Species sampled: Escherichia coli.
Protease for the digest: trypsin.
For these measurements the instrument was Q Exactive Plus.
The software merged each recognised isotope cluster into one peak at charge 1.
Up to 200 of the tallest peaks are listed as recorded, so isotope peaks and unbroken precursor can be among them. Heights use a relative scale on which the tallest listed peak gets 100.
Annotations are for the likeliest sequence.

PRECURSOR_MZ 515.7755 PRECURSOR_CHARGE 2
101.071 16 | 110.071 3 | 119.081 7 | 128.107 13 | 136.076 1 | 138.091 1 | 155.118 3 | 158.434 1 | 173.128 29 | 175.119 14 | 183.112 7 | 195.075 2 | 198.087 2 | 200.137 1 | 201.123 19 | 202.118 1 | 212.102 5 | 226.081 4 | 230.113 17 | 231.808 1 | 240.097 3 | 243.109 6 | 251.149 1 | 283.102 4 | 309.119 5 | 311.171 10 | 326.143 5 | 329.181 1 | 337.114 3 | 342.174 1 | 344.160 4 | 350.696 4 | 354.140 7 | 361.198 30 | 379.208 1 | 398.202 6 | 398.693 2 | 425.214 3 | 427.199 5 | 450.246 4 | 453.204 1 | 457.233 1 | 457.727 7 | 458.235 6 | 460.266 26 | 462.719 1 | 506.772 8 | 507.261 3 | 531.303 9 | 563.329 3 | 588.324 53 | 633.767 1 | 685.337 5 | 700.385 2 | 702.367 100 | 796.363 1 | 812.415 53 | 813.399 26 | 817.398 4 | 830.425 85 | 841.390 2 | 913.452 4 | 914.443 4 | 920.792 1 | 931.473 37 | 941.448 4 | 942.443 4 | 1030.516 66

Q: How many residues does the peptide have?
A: Number of residues: 9.

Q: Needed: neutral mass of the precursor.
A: The calculation (m/z − 1.00728) × 2 returns 1029.536 Da.

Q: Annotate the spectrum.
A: 175.119 = y1 +R, 361.198 = y2 +W, 460.266 = y3 +V, 531.303 = y4 +A, 588.324 = y5 +G, 702.367 = y6 +N, 830.425 = y7 +Q, 931.473 = y8 +T, 201.123 = b2 +VT, 329.181 = b3 +Q, 685.337 = y6-NH3, 813.399 = y7-NH3, 914.443 = y8-NH3, 457.233 = y8-H2O 2+, 457.727 = y8-NH3 2+, 183.112 = b2-H2O, 311.171 = b3-H2O, 425.214 = b4-H2O, 173.128 = a2, 506.772 = prec-H2O 2+, 507.261 = prec-NH3 2+, 202.118 = int(TQ-CO), 212.102 = int(TQ-H2O), 230.113 = int(TQ), 243.109 = int(QN), 342.174 = int(NGAV), 101.071 = Q immonium

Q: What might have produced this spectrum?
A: VTQNGAVWR, 0.99

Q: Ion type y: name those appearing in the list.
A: y1, y2, y3, y4, y5, y6, y7 and y8.

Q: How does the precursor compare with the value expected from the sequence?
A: Calculated m/z: 515.7751; error: +0.8 ppm.

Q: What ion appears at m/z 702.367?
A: m/z 702.367 corresponds to y6, i.e. the last 6 residues (NGAVWR), charge 1+.

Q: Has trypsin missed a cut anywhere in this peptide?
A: Zero missed sites.